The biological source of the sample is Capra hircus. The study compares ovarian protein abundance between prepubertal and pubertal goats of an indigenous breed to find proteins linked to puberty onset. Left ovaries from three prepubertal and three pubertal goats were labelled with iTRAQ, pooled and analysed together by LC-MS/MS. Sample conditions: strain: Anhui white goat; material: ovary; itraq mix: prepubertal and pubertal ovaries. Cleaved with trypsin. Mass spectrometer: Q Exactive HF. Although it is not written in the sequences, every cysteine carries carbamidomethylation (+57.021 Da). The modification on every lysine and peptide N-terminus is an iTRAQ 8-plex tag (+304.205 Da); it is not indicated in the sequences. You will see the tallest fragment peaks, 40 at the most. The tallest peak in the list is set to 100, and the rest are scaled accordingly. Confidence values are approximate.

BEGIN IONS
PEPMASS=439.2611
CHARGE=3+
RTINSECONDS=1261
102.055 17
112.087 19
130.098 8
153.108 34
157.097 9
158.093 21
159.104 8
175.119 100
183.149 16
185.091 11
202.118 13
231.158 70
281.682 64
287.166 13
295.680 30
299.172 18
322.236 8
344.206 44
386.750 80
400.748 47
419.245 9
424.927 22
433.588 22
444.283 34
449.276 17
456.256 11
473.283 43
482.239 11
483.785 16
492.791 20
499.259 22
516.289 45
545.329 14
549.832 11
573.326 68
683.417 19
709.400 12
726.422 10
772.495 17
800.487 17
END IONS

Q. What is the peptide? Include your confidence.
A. WVPLPPFR [probable]

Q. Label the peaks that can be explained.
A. y1 175.119 | y4 516.289 | p-NH3^3 433.588 | y4-NH3 499.259 | y1-NH3 158.093 | immonium R-NH3 112.087 | a4 772.495 | b4 800.487 | y6-NH3 709.400 | y6 726.422 | y3 419.245

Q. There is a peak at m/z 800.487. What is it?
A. The annotation at m/z 800.487 is b4, which stands for the first 4 residues (WVPL), charge 1+.

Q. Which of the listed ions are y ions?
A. y1, y3, y4 and y6.

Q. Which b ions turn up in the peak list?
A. b4.

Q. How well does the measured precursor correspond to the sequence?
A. Error -10.7 ppm vs. calculated m/z 439.2658.